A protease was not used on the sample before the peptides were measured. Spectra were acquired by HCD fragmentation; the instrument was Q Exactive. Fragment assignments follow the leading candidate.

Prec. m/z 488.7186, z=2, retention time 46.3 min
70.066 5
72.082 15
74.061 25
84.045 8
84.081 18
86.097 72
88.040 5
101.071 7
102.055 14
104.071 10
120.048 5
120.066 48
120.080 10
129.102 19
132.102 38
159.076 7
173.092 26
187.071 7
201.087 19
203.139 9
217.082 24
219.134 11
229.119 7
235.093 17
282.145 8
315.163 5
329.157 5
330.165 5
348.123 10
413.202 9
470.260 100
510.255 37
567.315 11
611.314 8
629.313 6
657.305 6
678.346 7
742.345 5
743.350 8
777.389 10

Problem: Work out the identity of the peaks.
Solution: y1 at 120.066, y2 at 235.093, y6 at 629.313, b2 at 201.087, b3 at 348.123, b7 at 742.345, y1-H2O at 102.055, y2-H2O at 217.082, y3-H2O at 330.165, b7-CH4SO at 678.346, a2 at 173.092, PPS internal at 282.145, PSLD internal at 413.202, PPSLD internal at 510.255, imm. P at 70.066, imm. T at 74.061, imm. E-H2O at 84.045, imm. L/I at 86.097, imm. D at 88.040

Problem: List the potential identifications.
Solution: AEM(+15.99)PPSLDT, probability 0.99